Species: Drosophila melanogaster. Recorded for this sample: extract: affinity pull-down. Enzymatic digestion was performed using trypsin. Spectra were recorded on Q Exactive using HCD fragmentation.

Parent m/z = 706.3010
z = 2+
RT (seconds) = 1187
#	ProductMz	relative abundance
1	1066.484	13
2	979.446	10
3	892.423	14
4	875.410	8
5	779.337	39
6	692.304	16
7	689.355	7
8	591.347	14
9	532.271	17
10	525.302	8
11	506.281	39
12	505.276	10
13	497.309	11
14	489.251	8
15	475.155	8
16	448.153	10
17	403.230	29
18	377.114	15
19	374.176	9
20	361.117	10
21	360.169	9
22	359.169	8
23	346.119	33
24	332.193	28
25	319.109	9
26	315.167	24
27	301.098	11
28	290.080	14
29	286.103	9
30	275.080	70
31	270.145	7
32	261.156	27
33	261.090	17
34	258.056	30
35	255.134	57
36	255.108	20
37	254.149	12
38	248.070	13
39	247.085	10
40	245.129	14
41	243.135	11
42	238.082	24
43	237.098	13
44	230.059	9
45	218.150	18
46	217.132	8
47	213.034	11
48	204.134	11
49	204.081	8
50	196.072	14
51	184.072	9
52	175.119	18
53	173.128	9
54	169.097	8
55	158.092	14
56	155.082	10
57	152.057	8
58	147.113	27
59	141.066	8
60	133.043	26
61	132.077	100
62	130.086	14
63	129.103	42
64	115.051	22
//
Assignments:
| m/z | ion |
|---|---|
| 147.113 | y1 +K |
| 218.150 | y2 +A |
| 332.193 | y3 +N |
| 403.230 | y4 +A |
| 532.271 | y5 +E |
| 692.304 | y6 +C[+57.0215] |
| 779.337 | y7 +S |
| 892.423 | y8 +L |
| 979.446 | y9 +S |
| 1066.484 | y10 +S |
| 275.080 | b2 +NC[+57.0215] |
| 346.119 | b3 +A |
| 129.103 | y1-18 |
| 130.086 | y1-17 |
| 315.167 | y3-17 |
| 258.056 | b2-17 |
| 247.085 | a2 |
| 301.098 | int. C[+57.0215]AS-18 |
| 319.109 | int. C[+57.0215]AS |
| 361.117 | int. C[+57.0215]EA |
| 377.114 | int. SC[+57.0215]E |
| 448.153 | int. SC[+57.0215]EA |
| 133.043 | Imm-C(cam) |
Hits: {"NC[+57.0215]ASSLSC[+57.0215]EANAK": 0.99}
Precursor error: +0.5 ppm; Protein: DUF753 domain-containing protein (Dmel\CG13492, Q8MLU9); Organism: Drosophila melanogaster; Order not fixed by the main ion series: N1-C2